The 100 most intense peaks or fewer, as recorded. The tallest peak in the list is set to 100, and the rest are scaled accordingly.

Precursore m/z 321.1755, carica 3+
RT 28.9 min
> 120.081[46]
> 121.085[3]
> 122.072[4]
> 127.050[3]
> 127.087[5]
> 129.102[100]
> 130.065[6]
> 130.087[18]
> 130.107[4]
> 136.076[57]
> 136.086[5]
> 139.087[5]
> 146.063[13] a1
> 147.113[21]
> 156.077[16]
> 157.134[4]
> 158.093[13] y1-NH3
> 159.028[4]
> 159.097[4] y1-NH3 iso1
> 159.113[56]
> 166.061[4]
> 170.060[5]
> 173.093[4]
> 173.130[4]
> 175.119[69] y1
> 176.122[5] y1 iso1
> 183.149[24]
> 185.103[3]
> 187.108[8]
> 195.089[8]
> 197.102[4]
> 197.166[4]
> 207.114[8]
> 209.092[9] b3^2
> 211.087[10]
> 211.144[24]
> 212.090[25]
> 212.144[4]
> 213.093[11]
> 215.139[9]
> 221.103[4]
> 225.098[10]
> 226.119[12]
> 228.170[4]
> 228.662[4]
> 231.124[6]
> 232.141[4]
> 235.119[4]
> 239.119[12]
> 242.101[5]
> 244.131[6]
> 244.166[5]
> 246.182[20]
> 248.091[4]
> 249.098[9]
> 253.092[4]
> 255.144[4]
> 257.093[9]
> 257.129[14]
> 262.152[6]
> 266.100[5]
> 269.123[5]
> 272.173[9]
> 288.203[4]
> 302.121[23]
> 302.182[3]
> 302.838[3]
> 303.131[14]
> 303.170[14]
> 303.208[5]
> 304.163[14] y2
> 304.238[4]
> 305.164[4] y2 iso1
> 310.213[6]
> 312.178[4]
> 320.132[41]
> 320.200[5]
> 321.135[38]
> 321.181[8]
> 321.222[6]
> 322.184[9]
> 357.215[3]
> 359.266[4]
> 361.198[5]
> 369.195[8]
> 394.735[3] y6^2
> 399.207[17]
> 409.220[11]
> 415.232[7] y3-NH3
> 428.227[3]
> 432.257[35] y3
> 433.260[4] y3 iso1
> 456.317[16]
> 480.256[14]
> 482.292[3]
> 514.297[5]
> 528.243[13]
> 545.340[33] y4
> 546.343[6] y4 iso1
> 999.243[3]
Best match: [Acetyl]-MDKIKER (prob. 0.95)
Chemical formula: C40H72N12O13S; Monoisotopic mass: 960.5063 Da; Precursor mass error: -1.6 ppm; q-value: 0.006; Neutral mass: 960.505 Da; Order not fixed by the main ion series: D2-K3

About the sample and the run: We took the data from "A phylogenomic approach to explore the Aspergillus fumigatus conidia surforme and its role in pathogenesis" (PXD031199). Conditions of this sample: material: conidial surface peptides (trypsin shaving); medium: potato dextrose agar. The protease here was trypsin. The measurements were made on Q Exactive HF.